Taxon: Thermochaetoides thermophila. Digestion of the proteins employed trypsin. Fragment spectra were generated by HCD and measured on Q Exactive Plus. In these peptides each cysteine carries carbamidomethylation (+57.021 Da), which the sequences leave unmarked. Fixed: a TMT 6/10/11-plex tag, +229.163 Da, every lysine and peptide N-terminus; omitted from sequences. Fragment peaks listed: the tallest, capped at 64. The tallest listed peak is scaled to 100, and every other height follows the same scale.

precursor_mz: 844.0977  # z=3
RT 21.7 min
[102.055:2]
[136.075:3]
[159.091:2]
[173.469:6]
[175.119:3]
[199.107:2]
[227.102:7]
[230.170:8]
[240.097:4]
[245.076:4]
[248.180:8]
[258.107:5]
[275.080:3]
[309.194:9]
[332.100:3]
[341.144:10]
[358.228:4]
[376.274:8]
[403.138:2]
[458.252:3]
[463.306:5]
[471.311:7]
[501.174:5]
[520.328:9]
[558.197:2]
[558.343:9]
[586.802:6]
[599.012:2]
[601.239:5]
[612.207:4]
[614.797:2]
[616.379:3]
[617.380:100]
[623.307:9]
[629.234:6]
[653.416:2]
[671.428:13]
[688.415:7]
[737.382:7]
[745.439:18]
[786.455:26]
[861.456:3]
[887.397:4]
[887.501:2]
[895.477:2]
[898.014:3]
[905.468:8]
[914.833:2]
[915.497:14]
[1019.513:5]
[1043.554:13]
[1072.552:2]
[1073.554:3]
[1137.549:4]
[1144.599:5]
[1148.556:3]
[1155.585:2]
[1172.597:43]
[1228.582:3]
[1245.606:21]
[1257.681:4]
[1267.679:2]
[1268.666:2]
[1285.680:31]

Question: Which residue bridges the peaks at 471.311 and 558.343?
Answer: With a residue mass of 87.032, serine (S) matches the gap of 87.032.

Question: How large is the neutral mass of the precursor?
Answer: Subtract 1.00728 from the m/z and multiply the result by 3: 2529.271 Da.

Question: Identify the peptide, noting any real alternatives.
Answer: QLSLDEQELPENCGAPGSK
Estimated confidence: 99%

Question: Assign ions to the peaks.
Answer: 617.380 y4; 1172.597 b8; 1285.680 b9; 786.455 b5; 1245.606 y10; 745.439 y6; 915.497 b6; 1043.554 b7; 671.428 b4; 341.144 int PEN; 520.328 y3; 623.307 y10++; 309.194 y4++; 558.343 b3; 230.170 tag ion; 376.274 y1; 905.468 y7; 227.102 int PE; 688.415 y5; 471.311 b2; 629.234 int PENCGA; 258.107 int EQ; 1019.513 y8; 1144.599 a8; 463.306 y2; 501.174 int PENC; 358.228 b1; 1257.681 a9; 240.097 int EQ-H2O; 245.076 int DE; 1228.582 y10-NH3; 332.100 int NCG; 275.080 int NC; 1148.556 y9; 1267.679 b9-H2O; 199.107 int PE-CO; 102.055 immonium E; 887.501 a6; 614.797 y10-NH3++; 558.197 int PENCG; 403.138 int NCGA; 653.416 b4-H2O